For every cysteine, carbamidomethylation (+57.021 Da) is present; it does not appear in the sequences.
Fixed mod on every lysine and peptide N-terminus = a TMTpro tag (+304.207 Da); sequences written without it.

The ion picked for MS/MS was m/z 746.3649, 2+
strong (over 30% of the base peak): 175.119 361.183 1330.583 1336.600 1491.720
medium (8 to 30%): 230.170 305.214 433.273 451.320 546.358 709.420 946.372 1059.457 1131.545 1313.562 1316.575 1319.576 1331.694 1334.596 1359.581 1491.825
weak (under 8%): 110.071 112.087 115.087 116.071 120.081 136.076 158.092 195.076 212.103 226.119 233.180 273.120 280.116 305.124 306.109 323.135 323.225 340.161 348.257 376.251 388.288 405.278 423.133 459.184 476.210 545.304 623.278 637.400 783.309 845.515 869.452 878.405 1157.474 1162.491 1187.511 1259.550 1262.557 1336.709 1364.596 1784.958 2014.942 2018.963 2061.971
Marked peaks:
m/z 175.119: y1
m/z 361.183: y3
m/z 476.210: y4
m/z 623.278: y5
m/z 783.309: y6
m/z 946.372: y7
m/z 1059.457: y8
m/z 433.273: b1
m/z 546.358: b2
m/z 709.420: b3
m/z 869.452: b4
m/z 1131.545: b6
m/z 158.092: y1-17
m/z 273.120: y2-17
m/z 459.184: y4-17
m/z 405.278: a1
m/z 1491.720: p
m/z 423.133: int. CFD
m/z 112.087: immonium R-17
m/z 120.081: immonium F
m/z 136.076: immonium Y
m/z 305.214: cleaved tag
Best match: QIYCFDADR, near certain
PTMs: only the fixed ones
Calculated monoisotopic mass: 1490.7149 Da
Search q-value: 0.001
Neutral mass: 1490.715 Da
Termini: one end was not made by the enzyme
Order not fixed by the main ion series: A7-D8

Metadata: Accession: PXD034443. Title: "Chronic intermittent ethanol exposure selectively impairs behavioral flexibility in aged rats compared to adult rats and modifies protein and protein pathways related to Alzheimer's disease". Sample species: Rattus norvegicus. Sample details: material: hippocampus; time: young adult (8 weeks old at start); tmt mix: ethanol gavage and water gavage rats; fraction: 21. The protease used was trypsin. Analysis was carried out on Q Exactive HF.